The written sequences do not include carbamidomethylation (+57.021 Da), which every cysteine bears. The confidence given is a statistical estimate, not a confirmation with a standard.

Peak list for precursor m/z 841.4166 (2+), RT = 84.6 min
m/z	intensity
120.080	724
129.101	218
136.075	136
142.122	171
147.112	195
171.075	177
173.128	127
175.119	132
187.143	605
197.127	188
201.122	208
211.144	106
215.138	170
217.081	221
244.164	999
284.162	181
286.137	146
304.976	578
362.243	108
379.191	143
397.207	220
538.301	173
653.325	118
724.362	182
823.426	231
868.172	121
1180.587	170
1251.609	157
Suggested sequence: ITSEAEDLVAN[+0.9840]FFPK
Probability correct: 0.99
Close rivals: nothing close
Modifications: deamidation on N11
Elemental formula: C77H116N16O26
Monoisotopic mass: 1680.8247 Da
Explained intensity: 68%
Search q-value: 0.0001
From protein: Proteasome activator complex subunit 3 (Psme3, P61290)
Protein positions: 22-36
Protein's organism: Mus musculus
Order not fixed by the main ion series: I1-T2, S3-E4, E6-L8
Explained peaks: 120.08 -> Imm-F | 129.10 -> y1-H2O | 147.11 -> y1 | 187.14 -> a2 | 197.13 -> b2-H2O | 215.14 -> b2 | 217.08 -> int(SE) | 244.16 -> y2 | 284.16 -> b3-H2O | 286.14 -> int(VAN[+0.9840]) | 538.30 -> y4 | 653.33 -> y5 | 724.36 -> y6 | 823.43 -> y7 | 1180.59 -> y10 | 1251.61 -> y11

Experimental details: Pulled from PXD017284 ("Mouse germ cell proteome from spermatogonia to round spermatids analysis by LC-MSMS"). The sample comes from Mus musculus. Conditions of this sample: material: male germ cells; fraction: fraction 2. Proteins were digested with trypsin. Acquisition details: instrument Q Exactive HF, fragmentation HCD.